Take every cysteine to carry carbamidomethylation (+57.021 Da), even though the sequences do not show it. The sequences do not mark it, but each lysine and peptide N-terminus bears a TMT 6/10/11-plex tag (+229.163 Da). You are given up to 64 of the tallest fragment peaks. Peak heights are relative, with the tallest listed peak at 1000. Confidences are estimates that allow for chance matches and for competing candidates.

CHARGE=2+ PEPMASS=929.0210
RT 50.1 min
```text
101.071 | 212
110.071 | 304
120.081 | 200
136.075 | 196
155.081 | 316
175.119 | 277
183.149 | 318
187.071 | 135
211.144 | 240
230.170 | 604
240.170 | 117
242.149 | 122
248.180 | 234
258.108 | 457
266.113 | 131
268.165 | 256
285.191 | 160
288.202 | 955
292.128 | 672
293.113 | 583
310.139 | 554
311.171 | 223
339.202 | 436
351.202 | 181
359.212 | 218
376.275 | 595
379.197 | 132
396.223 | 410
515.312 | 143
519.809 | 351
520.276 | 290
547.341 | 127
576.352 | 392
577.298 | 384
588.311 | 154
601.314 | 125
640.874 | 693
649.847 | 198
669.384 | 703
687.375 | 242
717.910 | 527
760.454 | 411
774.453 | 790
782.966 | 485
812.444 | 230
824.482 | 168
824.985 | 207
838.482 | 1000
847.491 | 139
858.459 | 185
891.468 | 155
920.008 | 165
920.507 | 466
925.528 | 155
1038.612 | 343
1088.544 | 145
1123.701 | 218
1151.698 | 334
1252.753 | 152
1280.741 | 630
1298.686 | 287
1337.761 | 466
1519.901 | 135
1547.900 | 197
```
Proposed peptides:
1) ERAPELLLEGPLQY (0.99)
Theoretical neutral mass: 1856.0247 Da
Error: +1.5 ppm
Intensity explained: 66%
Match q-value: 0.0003
Order taken from the database: A3-E5
Explained peaks: 310.139 is y2, 520.276 is y4, 577.298 is y5, 359.212 is b1, 515.312 is b2, 812.444 is b5, 925.528 is b6, 1038.612 is b7, 519.809 is b7++, 1151.698 is b8, 576.352 is b8++, 1280.741 is b9, 640.874 is b9++, 1337.761 is b10, 669.384 is b10++, 717.910 is b11++, 1547.900 is b12, 774.453 is b12++, 838.482 is b13++, 292.128 is y2-H2O, 293.113 is y2-NH3, 1123.701 is a8, 1519.901 is a12, 920.008 is p-H2O++, 920.507 is p-NH3++, 155.081 is internal GP, 183.149 is internal PL-CO, 187.071 is internal EG, 211.144 is internal PL, 242.149 is internal LQ, 268.165 is internal GPL, 339.202 is internal PLQ, 396.223 is internal GPLQ, 101.071 is Imm-Q, 136.075 is Imm-Y, 230.170 is intact tag

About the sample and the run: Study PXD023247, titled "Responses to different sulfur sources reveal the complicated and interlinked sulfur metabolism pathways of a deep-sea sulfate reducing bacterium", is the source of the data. Sample species: Oceanidesulfovibrio marinus. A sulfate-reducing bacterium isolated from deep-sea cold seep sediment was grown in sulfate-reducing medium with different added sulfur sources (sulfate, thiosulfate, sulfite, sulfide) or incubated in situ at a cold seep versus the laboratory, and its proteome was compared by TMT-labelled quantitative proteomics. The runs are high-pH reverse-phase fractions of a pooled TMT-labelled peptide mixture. The sample: run type: fraction series; strain: CS1; material: cells. Proteins were digested with trypsin. Mass spectrometer Q Exactive Plus, fragmentation HCD.